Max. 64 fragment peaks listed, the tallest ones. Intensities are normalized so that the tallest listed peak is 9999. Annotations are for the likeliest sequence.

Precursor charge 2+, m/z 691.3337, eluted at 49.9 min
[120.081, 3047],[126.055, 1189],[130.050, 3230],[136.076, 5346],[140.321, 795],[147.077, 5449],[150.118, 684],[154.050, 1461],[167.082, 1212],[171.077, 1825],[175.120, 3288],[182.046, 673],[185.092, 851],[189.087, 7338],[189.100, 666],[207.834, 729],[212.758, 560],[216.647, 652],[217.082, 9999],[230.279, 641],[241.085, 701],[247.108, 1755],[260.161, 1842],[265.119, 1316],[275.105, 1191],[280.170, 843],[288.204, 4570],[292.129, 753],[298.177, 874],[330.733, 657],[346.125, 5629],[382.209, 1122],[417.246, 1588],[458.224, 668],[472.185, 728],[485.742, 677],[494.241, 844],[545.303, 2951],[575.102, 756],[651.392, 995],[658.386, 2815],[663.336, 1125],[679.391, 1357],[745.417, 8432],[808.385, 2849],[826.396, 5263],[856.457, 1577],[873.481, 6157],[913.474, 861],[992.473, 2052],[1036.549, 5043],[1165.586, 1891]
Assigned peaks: {"136.076": "Y immonium", "175.120": "y1", "189.087": "a2", "217.082": "b2", "288.204": "y2", "292.129": "YQ internal", "346.125": "b3", "417.246": "y3", "458.224": "SLQE internal", "545.303": "y4", "658.386": "y5", "745.417": "y6", "856.457": "y7-NH3", "873.481": "y7", "1036.549": "y8", "1165.586": "y9"}
Sequence: SEEYQSLQELR (secure)
Modifications: none | Calculated monoisotopic mass: 1380.6521 Da | Error: +0.5 ppm | Matched intensity: 57% | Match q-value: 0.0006 | Source protein: Phosphoinositide phospholipase C (PTSG_03830, F2U5I3) | Species: Salpingoeca rosetta | Stretches of unproven order: S1-E2

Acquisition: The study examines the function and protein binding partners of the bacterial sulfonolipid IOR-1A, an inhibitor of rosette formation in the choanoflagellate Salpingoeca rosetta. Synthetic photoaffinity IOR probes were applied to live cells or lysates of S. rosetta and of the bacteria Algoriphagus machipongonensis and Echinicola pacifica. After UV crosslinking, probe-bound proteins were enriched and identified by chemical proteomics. Cleavage enzyme: trypsin.